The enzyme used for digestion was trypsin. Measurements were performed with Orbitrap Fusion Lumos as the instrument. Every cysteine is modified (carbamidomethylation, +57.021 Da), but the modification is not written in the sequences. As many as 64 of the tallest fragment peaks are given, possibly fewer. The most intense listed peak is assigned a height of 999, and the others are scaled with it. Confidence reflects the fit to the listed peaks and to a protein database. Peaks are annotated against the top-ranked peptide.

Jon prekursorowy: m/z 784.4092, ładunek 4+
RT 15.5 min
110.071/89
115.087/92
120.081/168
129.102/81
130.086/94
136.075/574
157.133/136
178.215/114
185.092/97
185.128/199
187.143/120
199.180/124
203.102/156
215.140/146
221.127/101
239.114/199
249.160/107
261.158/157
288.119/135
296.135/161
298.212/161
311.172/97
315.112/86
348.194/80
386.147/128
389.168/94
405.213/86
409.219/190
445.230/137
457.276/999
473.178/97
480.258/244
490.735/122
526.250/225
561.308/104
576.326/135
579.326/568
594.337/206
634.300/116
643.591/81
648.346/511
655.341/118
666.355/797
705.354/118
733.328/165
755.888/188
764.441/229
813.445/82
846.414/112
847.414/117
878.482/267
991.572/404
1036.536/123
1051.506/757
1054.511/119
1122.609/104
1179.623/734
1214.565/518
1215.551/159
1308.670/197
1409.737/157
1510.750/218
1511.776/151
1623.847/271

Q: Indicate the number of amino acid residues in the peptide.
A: It contains 30 residues.

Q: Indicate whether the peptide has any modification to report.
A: No, none to report.

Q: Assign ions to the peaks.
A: y2 at 261.16 | y4 at 457.28 | y5 at 594.34 | y7 at 764.44 | y8 at 878.48 | y9 at 991.57 | y10 at 1122.61 | y11 at 1179.62 | y12 at 1308.67 | y13 at 1409.74 | y13^2 at 705.35 | y14 at 1510.75 | y14^2 at 755.89 | y15 at 1623.85 | b2 at 239.11 | b3 at 296.14 | b4 at 409.22 | b5 at 480.26 | b6 at 579.33 | b7 at 666.36 | b10^2 at 490.74 | b11 at 1051.51 | b11^2 at 526.25 | b12 at 1214.57 | b15 at 1511.78 | y1-H2O at 129.10 | y1-NH3 at 130.09 | b6-H2O at 561.31 | b7-H2O at 648.35 | internal IA-CO at 157.13 | internal SP at 185.09 | internal IA at 185.13 | internal IT-CO at 187.14 | internal TT at 203.10 | internal IT at 215.14 | internal TEG at 288.12 | internal LAI at 298.21 | internal PVN at 311.17 | internal PCG at 315.11 | internal AYL at 348.19 | internal PCGA at 386.15 | internal TTEG at 389.17 | internal GAYL at 405.21 | internal ITTE at 445.23 | immonium H at 110.07 | immonium Y at 136.08

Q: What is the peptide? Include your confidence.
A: THGIAVSPCGAYLAIITTEGMINGLHPVNK, 0.99

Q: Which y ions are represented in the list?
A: y2, y4, y5, y7, y8, y9, y10, y11, y12, y13, y14 and y15.

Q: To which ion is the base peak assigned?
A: That peak, m/z 457.276, is y4: the last 4 residues (PVNK), charge 1+.

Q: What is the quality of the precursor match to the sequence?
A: Referenced to the computed m/z of 784.4086, the error is +0.8 ppm.

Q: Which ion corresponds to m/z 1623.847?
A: m/z 1623.847: y15, the last 15 residues (ITTEGMINGLHPVNK), charge 1+.